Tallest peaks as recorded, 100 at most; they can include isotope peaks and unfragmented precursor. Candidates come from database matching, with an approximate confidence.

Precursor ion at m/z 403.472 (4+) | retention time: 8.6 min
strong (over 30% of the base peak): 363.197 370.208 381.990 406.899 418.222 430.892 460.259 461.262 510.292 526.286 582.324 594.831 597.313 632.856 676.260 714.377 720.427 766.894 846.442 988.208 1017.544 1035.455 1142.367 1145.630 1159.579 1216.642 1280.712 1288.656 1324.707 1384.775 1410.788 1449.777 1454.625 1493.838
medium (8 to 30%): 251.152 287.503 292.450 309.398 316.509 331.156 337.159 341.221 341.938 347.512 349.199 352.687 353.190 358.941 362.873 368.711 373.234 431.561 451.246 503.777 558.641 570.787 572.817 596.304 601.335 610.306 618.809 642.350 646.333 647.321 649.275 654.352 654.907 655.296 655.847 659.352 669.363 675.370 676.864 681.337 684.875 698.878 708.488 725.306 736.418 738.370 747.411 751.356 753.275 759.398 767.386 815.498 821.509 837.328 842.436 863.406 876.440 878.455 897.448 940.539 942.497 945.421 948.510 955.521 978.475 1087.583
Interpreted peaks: 418.222 y5; 659.352 y8; 1410.788 y17; 642.350 b7; 1493.838 b18
Shortlist:
1) TVVAEAAPAAAVAAASAAV, probability 50%
Measured neutral mass: 1609.859 Da

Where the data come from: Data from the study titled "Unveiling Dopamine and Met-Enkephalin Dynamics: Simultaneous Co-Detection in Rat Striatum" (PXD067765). Sample origin: Rattus norvegicus. Sample details: material: striatal slice releasate; extract: C18 microbead capture. Protease: none. Tandem mass spectra were obtained on timsTOF Pro 2.